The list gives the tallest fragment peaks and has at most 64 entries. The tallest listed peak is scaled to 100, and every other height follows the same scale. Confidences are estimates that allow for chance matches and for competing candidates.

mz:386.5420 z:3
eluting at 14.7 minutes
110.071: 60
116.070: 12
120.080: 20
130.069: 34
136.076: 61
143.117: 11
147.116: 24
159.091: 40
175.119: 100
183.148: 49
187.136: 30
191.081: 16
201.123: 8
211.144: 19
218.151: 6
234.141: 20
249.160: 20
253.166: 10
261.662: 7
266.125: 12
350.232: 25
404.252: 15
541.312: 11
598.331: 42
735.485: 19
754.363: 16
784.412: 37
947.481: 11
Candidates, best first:
1. PLYWGHAVSK (confidence 0.99)
Molecular formula: C56H80N14O13; Theoretical neutral mass: 1156.6029 Da; Matched intensity: 54%; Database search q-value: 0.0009; Specificity: one end was not made by the enzyme
Marked peaks: 110.071 imm H; 136.076 imm Y; 159.091 imm W; 183.148 a2; 211.144 b2; 234.141 y2; 266.125 internal GHA; 404.252 y4; 541.312 y5; 598.331 y6; 754.363 b6; 784.412 y7; 947.481 y8

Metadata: The peptides result from digestion with trypsin.